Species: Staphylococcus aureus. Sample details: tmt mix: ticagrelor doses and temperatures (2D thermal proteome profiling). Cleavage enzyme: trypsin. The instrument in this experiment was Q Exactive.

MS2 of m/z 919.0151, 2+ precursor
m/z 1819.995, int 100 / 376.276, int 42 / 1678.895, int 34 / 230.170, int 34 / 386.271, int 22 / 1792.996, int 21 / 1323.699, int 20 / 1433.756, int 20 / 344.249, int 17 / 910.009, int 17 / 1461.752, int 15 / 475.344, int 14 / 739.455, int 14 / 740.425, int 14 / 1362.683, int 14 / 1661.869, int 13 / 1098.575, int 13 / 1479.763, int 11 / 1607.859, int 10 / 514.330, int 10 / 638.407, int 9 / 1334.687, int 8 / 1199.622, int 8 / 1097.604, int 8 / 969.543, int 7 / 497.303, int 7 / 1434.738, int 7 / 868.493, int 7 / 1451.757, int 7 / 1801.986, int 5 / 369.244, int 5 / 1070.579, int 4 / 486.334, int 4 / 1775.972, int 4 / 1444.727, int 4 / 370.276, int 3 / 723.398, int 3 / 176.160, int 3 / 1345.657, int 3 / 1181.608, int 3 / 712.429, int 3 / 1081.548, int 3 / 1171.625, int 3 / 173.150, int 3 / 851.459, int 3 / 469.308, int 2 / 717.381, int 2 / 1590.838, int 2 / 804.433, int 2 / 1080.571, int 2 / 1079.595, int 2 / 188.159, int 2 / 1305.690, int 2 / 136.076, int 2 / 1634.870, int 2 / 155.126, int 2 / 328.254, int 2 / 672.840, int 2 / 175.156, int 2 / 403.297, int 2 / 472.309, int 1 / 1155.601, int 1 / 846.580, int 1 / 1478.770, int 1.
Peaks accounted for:
136.076,imm(Y)
230.170,cleaved tag
376.276,y1
386.271,b1
475.344,y2
486.334,a2
497.303,b2-NH3
514.330,b2
638.407,y3
672.840,b9-H2O++
712.429,a4
717.381,y10-H2O++
723.398,b4-NH3
739.455,y4
740.425,b4
851.459,b5-NH3
910.009,precursor-H2O++
1070.579,a7
1079.595,y7-H2O
1080.571,b7-H2O
1081.548,b7-NH3
1097.604,y7
1098.575,b7
1171.625,a8
1181.608,b8-H2O
1199.622,b8
1305.690,y9-H2O
1323.699,y9
1334.687,a9
1345.657,b9-NH3
1362.683,b9
1433.756,y10-H2O
1434.738,y10-NH3
1444.727,b10-NH3
1451.757,y10
1461.752,b10
Ranking:
1) [TMT6plex]-RQPEQTETYVK[TMT6plex] 0.99
Error: +0.5 ppm
Share of listed intensity explained: 57%
Precursor neutral mass: 1836.016 Da